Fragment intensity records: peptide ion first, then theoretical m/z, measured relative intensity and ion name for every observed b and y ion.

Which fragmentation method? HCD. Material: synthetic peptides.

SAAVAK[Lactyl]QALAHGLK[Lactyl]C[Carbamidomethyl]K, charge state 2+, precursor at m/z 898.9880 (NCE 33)
147.113:11 = y1
159.076:30 = b2
230.114:100 = b3
329.182:47 = b4
400.219:45 = b5
535.295:5 = y9^2
600.335:15 = b6
677.365:9 = y5
728.394:7 = b7
799.431:22 = b8
1120.611:10 = b11
1290.716:12 = b13
1490.833:12 = b14

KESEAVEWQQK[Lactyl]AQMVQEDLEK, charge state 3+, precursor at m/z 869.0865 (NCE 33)
147.113:63 = y1
173.092:8 = b3^2
258.145:30 = b2
276.155:17 = y2
387.187:10 = b7^2
389.239:18 = y3
474.219:14 = b4
496.242:14 = y8^2
504.266:36 = y4
545.257:24 = b5
633.309:39 = y5
644.325:62 = b6
708.344:18 = b11^2
761.368:56 = y6
773.368:81 = b7
860.436:73 = y7
959.447:29 = b8
991.477:74 = y8
1087.505:26 = b9
1119.535:52 = y9
1190.572:100 = y10
1215.564:49 = b10
1390.688:24 = y11
1415.680:10 = b11
1518.747:13 = y12

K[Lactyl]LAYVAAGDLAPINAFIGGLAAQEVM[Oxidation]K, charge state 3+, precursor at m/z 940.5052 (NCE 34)
147.113:8 = y1
294.148:29 = y2
314.207:31 = b2
359.710:3 = b6^2
385.245:67 = b3
393.217:20 = y3
395.229:6 = b7^2
423.740:3 = b8^2
481.253:5 = b9^2
522.259:25 = y4
537.795:5 = b10^2
548.308:22 = b4
573.314:10 = b11^2
621.840:5 = b12^2
647.376:32 = b5
650.318:15 = y5
718.413:27 = b6
721.355:38 = y6
770.922:33 = b15^2
789.451:16 = b7
792.392:34 = y7
846.472:5 = b8
905.476:14 = y8
961.499:41 = b9
962.498:43 = y9
1019.519:100 = y10
1074.583:26 = b10
1132.603:35 = y11
1145.620:49 = b11
1279.672:20 = y12
1350.709:6 = y13
1464.752:9 = y14
1674.888:10 = y16

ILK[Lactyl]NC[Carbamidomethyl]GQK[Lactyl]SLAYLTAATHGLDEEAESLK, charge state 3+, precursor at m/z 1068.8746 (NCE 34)
147.113:38 = y1
227.175:25 = b2
260.197:14 = y2
347.229:42 = y3
427.292:86 = b3
476.271:7 = y4
541.334:15 = b4
547.309:26 = y5
614.296:18 = y11^2
676.351:18 = y6
700.339:6 = y13^2
735.857:12 = y14^2
758.387:6 = b6
805.394:36 = y7
842.923:12 = y16^2
920.421:34 = y8
924.455:8 = y17^2
959.973:11 = y18^2
1016.515:9 = y19^2
1033.505:13 = y9
1060.031:19 = y20^2
1090.526:100 = y10
1160.089:7 = y21^2
1227.585:66 = y11
1328.633:59 = y12
1399.670:49 = y13
1470.707:42 = y14
1571.755:59 = y15
1684.839:32 = y16
1847.902:21 = y17
1918.939:18 = y18

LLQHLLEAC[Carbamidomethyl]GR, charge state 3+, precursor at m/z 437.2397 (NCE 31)
175.119:41 = y1
196.589:19 = y3^2
227.175:31 = b2
232.108:8 = y4^2
232.140:33 = y2
246.650:1 = b4^2
353.171:1 = y6^2
355.234:3 = b3
359.734:1 = b6^2
392.171:65 = y3
409.713:2 = y7^2
424.255:4 = b7^2
463.208:94 = y4
478.243:58 = y8^2
492.293:34 = b4
542.272:8 = y9^2
568.300:2 = b10^2
592.251:86 = y5
598.814:46 = y10^2
605.377:38 = b5
705.335:100 = y6
818.419:99 = y7
847.504:1 = b7
955.478:27 = y8

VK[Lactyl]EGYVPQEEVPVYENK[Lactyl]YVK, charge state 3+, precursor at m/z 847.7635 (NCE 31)
147.113:13 = y1
246.181:3 = y2
300.192:15 = b2
362.205:3 = y5^2
409.245:4 = y3
423.224:2 = b7^2
429.234:7 = b3
486.256:6 = b4
487.253:5 = b8^2
508.258:2 = y7^2
551.774:7 = b9^2
557.793:1 = y8^2
606.319:19 = y9^2
609.361:7 = y4
649.319:28 = b5
655.853:1 = y10^2
714.356:1 = b12^2
723.404:12 = y5
748.388:55 = b6
845.422:3 = b14^2
845.440:3 = b7
852.446:10 = y6
897.451:1 = y14^2
973.499:4 = b8
1015.509:25 = y7
1102.542:2 = b9
1114.578:7 = y8
1148.555:1 = b18^2
1211.631:100 = y9
1231.584:5 = b10
1310.699:3 = y10
1330.652:1 = b11
1439.742:1 = y11
1526.774:1 = b13
1568.784:1 = y12

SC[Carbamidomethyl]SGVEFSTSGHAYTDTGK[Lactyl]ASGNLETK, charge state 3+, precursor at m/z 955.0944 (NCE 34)
147.113:25 = y1
248.160:69 = y2
377.203:32 = y3
392.123:20 = b4
490.287:23 = y4
604.330:12 = y5
661.352:53 = y6
748.384:100 = y7
819.421:98 = y8
954.950:13 = y18^2
1019.537:15 = y9
1048.990:34 = y20^2
1076.558:47 = y10
1122.524:39 = y21^2
1177.606:38 = y11
1187.046:24 = y22^2
1265.091:20 = y24^2
1292.633:35 = y12
1308.607:22 = y25^2
1393.681:46 = y13
1556.744:58 = y14
1627.781:32 = y15

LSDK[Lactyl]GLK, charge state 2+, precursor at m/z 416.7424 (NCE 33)
147.113:12 = y1
201.123:7 = b2
259.171:1 = y4^2
260.197:8 = y2
287.148:1 = b5^2
316.150:5 = b3
316.684:1 = y5^2
317.218:22 = y3
360.200:1 = y6^2
516.266:1 = b4
517.334:39 = y4
573.288:5 = b5
632.361:28 = y5
719.393:100 = y6

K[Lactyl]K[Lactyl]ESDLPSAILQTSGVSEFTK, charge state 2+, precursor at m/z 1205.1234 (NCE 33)
147.113:11 = y1
248.160:9 = y2
395.229:18 = y3
401.239:97 = b2
524.271:7 = y4
530.282:56 = b3
611.304:32 = y5
617.314:18 = b4
710.372:9 = y6
732.341:45 = b5
767.393:20 = y7
845.425:16 = b6
854.425:28 = y8
955.473:40 = y9
1083.532:25 = y10
1100.547:7 = b9
1196.616:51 = y11
1309.700:24 = y12
1380.737:8 = y13
1467.769:11 = y14
1564.822:100 = y15
1677.906:11 = y16

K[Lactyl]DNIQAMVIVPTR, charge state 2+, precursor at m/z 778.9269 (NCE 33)
175.119:22 = y1
316.150:46 = b2
373.219:100 = y3
430.193:74 = b3
472.288:39 = y4
543.277:27 = b4
543.287:27 = b9^2
585.372:29 = y5
671.336:5 = b5
684.440:28 = y6
742.373:8 = b6
815.481:32 = y7
886.518:48 = y8
972.482:4 = b8
1014.576:47 = y9
1127.661:11 = y10
1241.703:8 = y11
1356.730:4 = y12

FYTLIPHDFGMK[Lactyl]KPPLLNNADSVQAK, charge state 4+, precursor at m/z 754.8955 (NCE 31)
147.113:38 = y1
218.150:31 = y2
311.139:44 = b2
346.208:33 = y3
359.690:1 = y7^2
412.187:19 = b3
494.250:4 = b8^2
508.251:3 = b12^3
525.271:4 = b4
530.275:1 = y10^2
532.309:36 = y5
628.340:4 = y17^3
635.344:7 = y12^2
638.355:3 = b5
647.336:39 = y6
683.870:93 = y13^2
718.373:15 = y7
747.917:3 = y14^2
761.391:30 = y20^3
793.742:100 = y21^3
825.921:4 = b13^2
831.437:21 = y22^3
832.416:30 = y8
847.975:1 = y15^2
902.814:13 = y24^3
913.496:8 = y16^2
922.974:2 = b15^2
942.006:9 = y17^2
946.459:26 = y9
957.169:3 = y25^3
979.516:6 = b16^2
987.493:1 = b8
1015.541:9 = y18^2
1059.543:40 = y10
1073.054:38 = y19^2
1141.583:3 = y20^2
1172.627:1 = y11
1190.110:69 = y21^2
1286.649:4 = b22^2
1322.624:7 = b11
1353.718:4 = y24^2
1366.733:45 = y13
1494.828:2 = y14
1883.005:3 = y17

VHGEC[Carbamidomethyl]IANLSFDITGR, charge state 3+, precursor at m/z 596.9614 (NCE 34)
175.119:52 = y1
212.103:5 = b4^2
232.140:15 = y2
237.135:26 = b2
292.118:6 = b5^2
333.188:24 = y3
423.199:11 = b4
441.200:9 = b8^2
446.272:51 = y4
497.742:5 = b9^2
561.299:69 = y5
583.229:40 = b5
696.313:41 = b6
708.367:79 = y6
748.364:8 = y13^2
767.350:34 = b7
795.400:100 = y7
881.393:58 = b8
908.484:17 = y8
1022.527:23 = y9